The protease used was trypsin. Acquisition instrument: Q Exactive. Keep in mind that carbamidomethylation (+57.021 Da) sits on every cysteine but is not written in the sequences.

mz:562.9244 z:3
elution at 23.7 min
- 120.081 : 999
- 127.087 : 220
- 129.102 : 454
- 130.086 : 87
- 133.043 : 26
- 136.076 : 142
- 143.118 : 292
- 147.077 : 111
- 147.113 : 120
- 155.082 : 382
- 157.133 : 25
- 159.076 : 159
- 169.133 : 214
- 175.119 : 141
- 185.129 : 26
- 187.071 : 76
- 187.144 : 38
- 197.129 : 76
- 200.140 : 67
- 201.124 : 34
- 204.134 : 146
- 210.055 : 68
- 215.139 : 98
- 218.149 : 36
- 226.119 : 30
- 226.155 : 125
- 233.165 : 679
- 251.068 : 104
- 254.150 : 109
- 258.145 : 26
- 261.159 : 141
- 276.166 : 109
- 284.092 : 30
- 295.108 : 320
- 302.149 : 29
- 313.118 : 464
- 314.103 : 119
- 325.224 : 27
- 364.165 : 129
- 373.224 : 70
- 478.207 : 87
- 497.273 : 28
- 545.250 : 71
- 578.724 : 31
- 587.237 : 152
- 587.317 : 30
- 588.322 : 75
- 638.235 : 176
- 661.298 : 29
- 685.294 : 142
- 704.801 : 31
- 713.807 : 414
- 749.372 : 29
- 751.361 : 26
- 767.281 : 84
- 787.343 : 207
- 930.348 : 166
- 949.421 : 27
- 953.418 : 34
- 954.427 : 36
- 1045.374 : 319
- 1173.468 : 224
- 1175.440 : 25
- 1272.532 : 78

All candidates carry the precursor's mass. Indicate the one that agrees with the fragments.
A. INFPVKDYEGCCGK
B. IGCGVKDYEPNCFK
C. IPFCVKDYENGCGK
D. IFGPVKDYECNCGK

D: IFGPVKDYECNCGK. Count the b and y ions that match: 4 for A, 2 for B, 4 for C and 15 for D.

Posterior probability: 0.99
Assignments:
* 147.11 = y1
* 204.13 = y2
* 364.17 = y3
* 478.21 = y4
* 638.24 = y5
* 767.28 = y6
* 930.35 = y7
* 1045.37 = y8
* 1173.47 = y9
* 587.24 = y9²⁺
* 1272.53 = y10
* 685.29 = y11²⁺
* 713.81 = y12²⁺
* 787.34 = y13²⁺
* 261.16 = b2
* 129.10 = y1-H2O
* 130.09 = y1-NH3
* 578.72 = y9-NH3²⁺
* 704.80 = y12-H2O²⁺
* 233.17 = a2
* 127.09 = internal-GP-CO
* 155.08 = internal-GP
* 169.13 = internal-PV-CO
* 197.13 = internal-PV
* 254.15 = internal-GPV
* 302.15 = internal-FGP
* 325.22 = internal-PVK
* 120.08 = immonium F
* 133.04 = immonium C(cam)
* 136.08 = immonium Y